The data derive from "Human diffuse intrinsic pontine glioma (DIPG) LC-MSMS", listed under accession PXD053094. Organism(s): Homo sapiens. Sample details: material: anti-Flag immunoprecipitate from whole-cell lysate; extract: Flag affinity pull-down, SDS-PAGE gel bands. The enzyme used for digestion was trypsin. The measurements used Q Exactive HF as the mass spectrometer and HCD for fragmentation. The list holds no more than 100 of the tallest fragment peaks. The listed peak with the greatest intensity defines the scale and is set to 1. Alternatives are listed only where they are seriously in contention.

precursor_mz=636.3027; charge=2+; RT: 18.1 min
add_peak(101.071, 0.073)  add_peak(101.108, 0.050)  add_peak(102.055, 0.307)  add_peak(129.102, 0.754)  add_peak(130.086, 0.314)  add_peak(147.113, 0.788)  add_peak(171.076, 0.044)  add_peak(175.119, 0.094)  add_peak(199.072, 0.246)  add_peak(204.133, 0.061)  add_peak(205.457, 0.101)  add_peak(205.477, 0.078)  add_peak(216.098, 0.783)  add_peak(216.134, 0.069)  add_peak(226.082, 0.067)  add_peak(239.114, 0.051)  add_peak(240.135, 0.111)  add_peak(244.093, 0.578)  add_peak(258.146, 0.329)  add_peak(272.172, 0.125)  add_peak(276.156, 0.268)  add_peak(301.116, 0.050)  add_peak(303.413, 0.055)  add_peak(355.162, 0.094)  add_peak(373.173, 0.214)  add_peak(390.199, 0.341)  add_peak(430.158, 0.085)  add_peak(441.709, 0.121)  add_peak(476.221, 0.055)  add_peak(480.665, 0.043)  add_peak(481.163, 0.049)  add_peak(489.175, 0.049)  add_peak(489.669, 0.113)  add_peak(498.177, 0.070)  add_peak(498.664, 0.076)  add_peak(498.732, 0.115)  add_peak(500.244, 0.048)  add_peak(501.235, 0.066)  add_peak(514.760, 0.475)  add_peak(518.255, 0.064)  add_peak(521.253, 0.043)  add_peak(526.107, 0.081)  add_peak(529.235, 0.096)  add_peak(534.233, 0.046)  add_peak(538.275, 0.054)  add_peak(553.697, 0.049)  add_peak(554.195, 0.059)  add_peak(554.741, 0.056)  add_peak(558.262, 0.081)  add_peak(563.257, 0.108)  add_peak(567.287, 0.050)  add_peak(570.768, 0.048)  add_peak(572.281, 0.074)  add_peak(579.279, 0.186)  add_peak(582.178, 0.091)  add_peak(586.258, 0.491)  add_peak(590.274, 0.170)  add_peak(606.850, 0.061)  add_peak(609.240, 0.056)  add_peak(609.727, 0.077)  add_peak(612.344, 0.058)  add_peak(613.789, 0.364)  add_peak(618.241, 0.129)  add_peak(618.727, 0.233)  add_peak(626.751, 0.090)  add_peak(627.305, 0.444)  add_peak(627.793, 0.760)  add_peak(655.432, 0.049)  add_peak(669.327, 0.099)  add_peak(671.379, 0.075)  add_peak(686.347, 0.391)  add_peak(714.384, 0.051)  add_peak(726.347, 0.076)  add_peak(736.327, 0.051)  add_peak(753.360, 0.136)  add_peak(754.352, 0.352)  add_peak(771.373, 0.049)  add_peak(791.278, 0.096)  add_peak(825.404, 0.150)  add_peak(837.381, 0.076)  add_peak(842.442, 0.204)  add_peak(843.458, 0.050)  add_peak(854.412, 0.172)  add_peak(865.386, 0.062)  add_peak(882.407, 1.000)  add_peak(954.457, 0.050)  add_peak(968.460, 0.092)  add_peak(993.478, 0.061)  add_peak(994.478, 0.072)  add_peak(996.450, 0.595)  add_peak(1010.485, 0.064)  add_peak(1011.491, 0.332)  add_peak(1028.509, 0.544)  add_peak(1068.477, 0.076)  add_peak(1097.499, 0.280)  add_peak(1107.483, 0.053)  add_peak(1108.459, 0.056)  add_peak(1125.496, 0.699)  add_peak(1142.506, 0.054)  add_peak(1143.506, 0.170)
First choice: (+57.02)-GEGERPAQNEK (fairly high, 90%)
Chemical formula: C50H82N18O21; Precursor error: +0.5 ppm; Explained intensity: 73%; Backbone bonds with an ion: 9 of 10; Protein match: Heterogeneous nuclear ribonucleoprotein M (HNRNPM, P52272); Measured neutral mass: 1270.591 Da; Residues the ladder does not order: P6-A7
What each peak is:
Imm-Q 101.071
Imm-K 101.108
Imm-E 102.055
y1-H2O 129.102
y1-NH3 130.086
y1 147.113
a2 216.098
b2-H2O 226.082
b2 244.093
y2-H2O 258.146
y2 276.156
b3 301.116
y3-NH3 373.173
y3 390.199
b4 430.158
b8 2+ 441.709
b9 2+ 498.732
y4-H2O 500.244
y4-NH3 501.235
y9 2+ 514.760
y4 518.255
b10-NH3 2+ 554.741
a5 558.262
b10 2+ 563.257
y10-NH3 2+ 570.768
y10 2+ 579.279
b5 586.258
parent-H2O 2+ 627.305
parent-NH3 2+ 627.793
y6-NH3 669.327
y6 686.347
b7-H2O 736.327
b7 754.352
y7 842.442
a8 854.412
b8-NH3 865.386
b8 882.407
y8-NH3 954.457
a9 968.460
b9 996.450
y9-NH3 1011.491
y9 1028.509
a10 1097.499
b10-H2O 1107.483
b10-NH3 1108.459
b10 1125.496